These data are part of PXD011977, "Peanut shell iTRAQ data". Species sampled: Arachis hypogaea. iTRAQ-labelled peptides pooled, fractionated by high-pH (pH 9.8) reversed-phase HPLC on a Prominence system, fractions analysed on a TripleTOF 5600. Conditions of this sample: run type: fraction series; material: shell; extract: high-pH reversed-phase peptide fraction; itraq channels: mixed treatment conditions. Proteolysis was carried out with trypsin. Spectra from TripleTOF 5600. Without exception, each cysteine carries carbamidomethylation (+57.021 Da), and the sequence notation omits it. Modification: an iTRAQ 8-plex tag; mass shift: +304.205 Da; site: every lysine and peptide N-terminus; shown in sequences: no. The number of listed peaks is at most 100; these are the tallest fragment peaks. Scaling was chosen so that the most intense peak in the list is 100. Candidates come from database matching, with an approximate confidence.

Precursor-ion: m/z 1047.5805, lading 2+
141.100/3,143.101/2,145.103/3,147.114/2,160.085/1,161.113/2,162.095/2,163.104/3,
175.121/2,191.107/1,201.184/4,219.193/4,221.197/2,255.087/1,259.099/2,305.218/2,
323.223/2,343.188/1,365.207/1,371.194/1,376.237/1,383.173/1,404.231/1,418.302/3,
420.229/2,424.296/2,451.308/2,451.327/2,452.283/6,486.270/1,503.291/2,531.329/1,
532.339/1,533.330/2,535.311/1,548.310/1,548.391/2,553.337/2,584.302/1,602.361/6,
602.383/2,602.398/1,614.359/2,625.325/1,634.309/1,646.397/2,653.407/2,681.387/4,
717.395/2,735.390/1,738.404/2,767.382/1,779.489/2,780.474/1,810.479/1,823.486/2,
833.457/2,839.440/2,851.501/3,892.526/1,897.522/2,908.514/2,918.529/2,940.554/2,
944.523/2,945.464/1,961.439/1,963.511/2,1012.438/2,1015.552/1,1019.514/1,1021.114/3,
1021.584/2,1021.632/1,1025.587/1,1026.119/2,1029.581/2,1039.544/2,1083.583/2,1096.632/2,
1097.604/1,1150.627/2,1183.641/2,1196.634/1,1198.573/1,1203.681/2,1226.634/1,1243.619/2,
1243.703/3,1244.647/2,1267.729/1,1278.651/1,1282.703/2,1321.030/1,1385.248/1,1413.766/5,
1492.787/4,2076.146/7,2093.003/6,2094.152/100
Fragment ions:
| m/z | ion |
|---|---|
| 175.121 | y(1)+ |
| 404.231 | y(3)+ |
| 452.283 | b(1)+ |
| 486.270 | y(4)-NH3+ |
| 503.291 | y(4)+ |
| 535.311 | b(2)-H2O+ |
| 553.337 | b(2)+ |
| 602.361 | y(5)+ |
| 681.387 | b(3)+ |
| 717.395 | y(6)+ |
| 738.404 | b(4)+ |
| 851.501 | b(5)+ |
| 908.514 | b(6)+ |
| 944.523 | y(8)+ |
| 1021.584 | b(7)+ |
| 1150.627 | b(8)+ |
| 1226.634 | y(11)-NH3+ |
| 1413.766 | y(13)+ |
| 1492.787 | b(11)+ |
| 2094.152 | prec+ |
Leading candidate: FTQGLGLENIDVVTQR [very high]
Chemical formula: C85[13C]7H152N25[15N]O29; Calculated mass: 2093.1424 Da; Stretches of unproven order: N9-I10, T14-Q15